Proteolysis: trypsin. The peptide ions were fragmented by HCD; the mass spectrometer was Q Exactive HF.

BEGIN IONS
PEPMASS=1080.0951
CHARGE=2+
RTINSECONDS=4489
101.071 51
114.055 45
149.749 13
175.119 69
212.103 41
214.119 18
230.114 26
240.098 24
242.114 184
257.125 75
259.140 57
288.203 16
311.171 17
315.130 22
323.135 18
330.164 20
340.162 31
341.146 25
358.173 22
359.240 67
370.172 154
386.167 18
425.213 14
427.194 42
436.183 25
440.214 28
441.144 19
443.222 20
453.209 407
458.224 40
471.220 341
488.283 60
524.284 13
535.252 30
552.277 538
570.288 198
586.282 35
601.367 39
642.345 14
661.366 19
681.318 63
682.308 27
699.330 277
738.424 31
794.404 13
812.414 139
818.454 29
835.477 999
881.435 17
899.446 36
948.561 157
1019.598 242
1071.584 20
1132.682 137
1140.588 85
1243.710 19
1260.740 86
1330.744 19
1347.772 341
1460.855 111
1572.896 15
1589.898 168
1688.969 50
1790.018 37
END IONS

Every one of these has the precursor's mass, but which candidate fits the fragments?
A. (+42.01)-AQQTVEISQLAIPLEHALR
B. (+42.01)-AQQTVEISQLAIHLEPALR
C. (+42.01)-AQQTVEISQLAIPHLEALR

C, (+42.01)-AQQTVEISQLAIPHLEALR. Matched ions (b and y): 23 for A, 22 for B and 25 for C.

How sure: confident, 99%
What each peak is:
101.071 → imm. Q
114.055 → b1
175.119 → y1
212.103 → internal QT-H2O
214.119 → a2
230.114 → internal QT
242.114 → b2
257.125 → internal QQ
288.203 → y2
330.164 → internal TVE
340.162 → internal QQT-H2O
358.173 → internal QQT
359.240 → y3
370.172 → b3
443.222 → a4
453.209 → b4-H2O
458.224 → internal QTVE
471.220 → b4
488.283 → y4
552.277 → b5-H2O
570.288 → b5
601.367 → y5
661.366 → internal PHLEAL
681.318 → b6-H2O
682.308 → b6-NH3
699.330 → b6
738.424 → y6
794.404 → b7-H2O
812.414 → b7
818.454 → y7-NH3
835.477 → y7
881.435 → b8-H2O
899.446 → b8
948.561 → y8
1019.598 → y9
1071.584 → precursor-NH3^2
1132.682 → y10
1140.588 → b10
1243.710 → y11-NH3
1260.740 → y11
1330.744 → y12-NH3
1347.772 → y12
1460.855 → y13
1589.898 → y14
1688.969 → y15
1790.018 → y16